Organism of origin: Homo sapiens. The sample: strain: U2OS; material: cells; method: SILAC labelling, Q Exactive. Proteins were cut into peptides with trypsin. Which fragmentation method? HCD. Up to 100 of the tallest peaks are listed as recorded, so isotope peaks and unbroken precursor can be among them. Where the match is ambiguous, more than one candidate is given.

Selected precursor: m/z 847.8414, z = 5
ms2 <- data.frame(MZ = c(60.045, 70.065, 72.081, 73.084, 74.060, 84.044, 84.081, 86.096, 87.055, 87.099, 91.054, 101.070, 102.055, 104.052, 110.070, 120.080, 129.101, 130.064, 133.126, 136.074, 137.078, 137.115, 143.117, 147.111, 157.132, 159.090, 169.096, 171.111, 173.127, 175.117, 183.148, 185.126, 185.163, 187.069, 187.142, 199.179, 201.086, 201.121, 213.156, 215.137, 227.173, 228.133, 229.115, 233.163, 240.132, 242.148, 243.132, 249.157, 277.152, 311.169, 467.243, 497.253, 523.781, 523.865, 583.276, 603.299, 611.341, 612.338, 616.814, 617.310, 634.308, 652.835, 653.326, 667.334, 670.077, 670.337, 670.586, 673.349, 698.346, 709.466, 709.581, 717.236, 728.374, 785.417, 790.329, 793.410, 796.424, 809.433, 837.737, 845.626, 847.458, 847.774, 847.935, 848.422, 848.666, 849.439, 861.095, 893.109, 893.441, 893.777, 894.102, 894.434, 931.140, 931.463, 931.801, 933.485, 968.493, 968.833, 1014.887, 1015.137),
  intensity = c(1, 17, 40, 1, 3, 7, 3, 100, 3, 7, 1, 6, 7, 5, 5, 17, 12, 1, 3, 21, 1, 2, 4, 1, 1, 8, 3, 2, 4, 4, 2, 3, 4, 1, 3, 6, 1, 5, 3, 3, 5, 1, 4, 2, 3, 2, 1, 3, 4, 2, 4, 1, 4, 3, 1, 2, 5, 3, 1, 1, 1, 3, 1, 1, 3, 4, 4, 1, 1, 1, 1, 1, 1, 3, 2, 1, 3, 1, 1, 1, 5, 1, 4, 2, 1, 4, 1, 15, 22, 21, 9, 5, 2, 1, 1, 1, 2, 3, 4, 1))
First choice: LKEGLVEGEDYVLLPAAAWHYLVSWYGLEHGQPPIER (90%)
Modifications: none
Calculated mass: 4234.1528 Da
Explained intensity: 69%
Backbone bonds with an ion: 8 of 36
Species: Homo sapiens
Labelled peaks: 60.045 is imm S | 70.065 is imm P | 72.081 is imm V | 73.084 is imm V isotope | 84.044 is imm E-H2O | 84.081 is imm K-NH3 | 86.096 is imm L/I | 87.099 is imm L/I isotope | 101.070 is imm Q | 102.055 is imm E | 110.070 is imm H | 136.074 is imm Y | 137.078 is imm Y isotope | 143.117 is int(GL-CO) | 159.090 is imm W | 169.096 is int(PA) | 171.111 is int(GL) | 175.117 is y1 | 185.163 is int(LV-CO) | 187.069 is int(EG) | 199.179 is int(LL-CO) | 201.121 is int(VE-CO) | 213.156 is int(LV) | 215.137 is int(LE-CO) | 227.173 is int(LL) | 229.115 is int(VE) | 240.132 is int(PAA) | 243.132 is int(LE) | 249.157 is int(YL-CO) | 277.152 is int(YL) | 311.169 is int(PAAA) | 467.243 is y8++ | 611.341 is y5 | 616.814 is y11++ | 698.346 is y12++ | 796.424 is y7 | 809.433 is b8-NH3 | 893.109 is y23+++ | 893.441 is y23+++ isotope | 893.777 is y23+++ 2nd isotope | 933.485 is y8 | 968.493 is y25+++ | 968.833 is y25+++ isotope